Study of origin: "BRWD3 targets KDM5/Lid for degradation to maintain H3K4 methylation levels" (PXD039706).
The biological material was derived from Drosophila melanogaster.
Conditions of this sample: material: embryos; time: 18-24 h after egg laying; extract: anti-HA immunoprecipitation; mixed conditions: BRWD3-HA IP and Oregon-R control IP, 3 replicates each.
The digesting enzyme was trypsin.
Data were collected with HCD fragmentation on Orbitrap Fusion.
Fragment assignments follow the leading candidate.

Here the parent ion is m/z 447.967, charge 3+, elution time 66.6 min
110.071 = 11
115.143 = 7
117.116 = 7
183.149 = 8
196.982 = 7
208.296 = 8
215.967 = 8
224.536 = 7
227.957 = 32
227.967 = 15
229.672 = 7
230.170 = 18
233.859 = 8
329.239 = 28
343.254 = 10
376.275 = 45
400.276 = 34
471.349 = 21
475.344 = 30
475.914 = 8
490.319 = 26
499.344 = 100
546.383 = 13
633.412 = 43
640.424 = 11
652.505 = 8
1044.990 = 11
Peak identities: 230.170: intact tag; 343.254: b1+; 376.275: y1+; 400.276: b2+; 471.349: a3+; 475.344: y2+; 499.344: b3+; 546.383: y3+; 633.412: y4+
Possible sequences:
#1 (tmt)-LGVPISAVK(tmt) (prob. 99%)
Mods: a TMT 6/10/11-plex tag on the N-terminus and a TMT 6/10/11-plex tag on K9; Chemical formula: C57[13C]8H114N12[15N]2O15; Bond coverage: 7 of 8; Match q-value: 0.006; Protein match: Malate dehydrogenase (Mdh1, Q8MQS7); Species: Drosophila melanogaster; Observed mass: 1340.879 Da